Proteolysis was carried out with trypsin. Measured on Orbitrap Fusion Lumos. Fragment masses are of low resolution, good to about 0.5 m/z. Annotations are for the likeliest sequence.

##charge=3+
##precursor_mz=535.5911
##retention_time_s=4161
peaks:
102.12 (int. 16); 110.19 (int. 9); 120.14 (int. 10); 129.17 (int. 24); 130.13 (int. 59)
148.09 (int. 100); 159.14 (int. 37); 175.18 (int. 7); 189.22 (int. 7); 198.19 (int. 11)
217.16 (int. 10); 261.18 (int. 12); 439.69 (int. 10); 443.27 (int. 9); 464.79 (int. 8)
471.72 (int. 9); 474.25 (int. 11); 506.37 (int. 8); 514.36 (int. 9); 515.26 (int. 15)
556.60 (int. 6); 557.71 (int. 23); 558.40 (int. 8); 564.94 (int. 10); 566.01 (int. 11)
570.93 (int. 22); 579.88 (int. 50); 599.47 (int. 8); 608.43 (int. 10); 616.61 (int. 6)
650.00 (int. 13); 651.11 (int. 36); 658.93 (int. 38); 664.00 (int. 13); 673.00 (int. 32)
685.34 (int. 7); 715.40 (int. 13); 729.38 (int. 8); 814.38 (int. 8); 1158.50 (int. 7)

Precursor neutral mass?
Computed: 1603.751 Da. Method: (m/z − 1.00728) × 3.

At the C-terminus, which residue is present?
Glutamate, symbol E.

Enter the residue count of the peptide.
Length: 13 residues.

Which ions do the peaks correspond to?
148.09 y(1) | 130.13 y(1)-H2O | 579.88 b(10)^2+ | 159.14 W immonium | 673.00 b(11)^2+ | 570.93 b(10)-H2O^2+ | 515.26 b(9)^2+ | 664.00 b(11)-H2O^2+ | 261.18 y(2) | 474.25 b(4) | 120.14 F immonium | 217.16 b(2) | 514.36 b(5)-NH3 | 110.19 H immonium | 464.79 b(8)^2+ | 506.37 b(9)-H2O^2+ | 729.38 b(12)^2+ | 814.38 y(6) | 558.40 y(4)-H2O | 189.22 a(2) | 1158.50 b(10)

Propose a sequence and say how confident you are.
TDKEGIFHTEWLE (prob. 99%)

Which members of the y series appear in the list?
y1, y2 and y6.